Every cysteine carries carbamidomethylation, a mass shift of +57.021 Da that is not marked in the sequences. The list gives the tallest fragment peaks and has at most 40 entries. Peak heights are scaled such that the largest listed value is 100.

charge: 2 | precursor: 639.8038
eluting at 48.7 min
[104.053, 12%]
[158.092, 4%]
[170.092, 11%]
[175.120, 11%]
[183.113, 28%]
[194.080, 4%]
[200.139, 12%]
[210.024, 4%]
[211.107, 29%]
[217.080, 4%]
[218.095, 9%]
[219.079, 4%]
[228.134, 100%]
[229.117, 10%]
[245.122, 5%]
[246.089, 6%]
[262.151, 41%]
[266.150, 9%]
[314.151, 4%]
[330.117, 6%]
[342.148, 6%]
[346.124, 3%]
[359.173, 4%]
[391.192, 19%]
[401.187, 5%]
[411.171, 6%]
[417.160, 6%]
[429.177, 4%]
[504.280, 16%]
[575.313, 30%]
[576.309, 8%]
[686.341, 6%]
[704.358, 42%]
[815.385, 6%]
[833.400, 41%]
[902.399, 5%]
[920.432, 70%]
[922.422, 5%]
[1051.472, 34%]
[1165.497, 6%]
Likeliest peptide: LNMSEEAIESR (high, 99%)
Chemical formula: C51H87N15O21S; Calculated monoisotopic mass: 1277.5922 Da; Precursor mass error: +0.7 ppm; Intensity explained: 83%; Bond coverage: 9 of 10; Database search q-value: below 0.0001; Protein: Protein translocase subunit SecA 1 (secA1, Q97PD6); Residues: 562-572; Species: Streptococcus pneumoniae; Residues whose order the peaks leave open: L1-N2
Fragment ions:
175.120: y1
262.151: y2
391.192: y3
504.280: y4
575.313: y5
704.358: y6
833.400: y7
920.432: y8
1051.472: y9
228.134: b2
359.173: b3
158.092: y1-NH3
245.122: y2-NH3
686.341: y6-H2O
815.385: y7-H2O
211.107: b2-NH3
342.148: b3-NH3
429.177: b4-NH3
200.139: a2
217.080: int. SE
218.095: int. NM-CO
219.079: int. MS
246.089: int. NM
346.124: int. SEE
417.160: int. SEEA
104.053: imm(M)

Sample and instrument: Source organism: Streptococcus pneumoniae TIGR4. The study checks for ribosomal protein bL27 and its N-terminal processing in purified 70S ribosomes of Streptococcus pneumoniae. Ribosomes from wild-type TIGR4 are compared with those from a TIGR4 mutant lacking the Prp protease, one run each. Experimental condition: strain: TIGR4; material: purified 70S ribosome; extract: in-gel trypsin digest, three gel slices. The digestion used trypsin. The spectra were recorded on Q Exactive HF.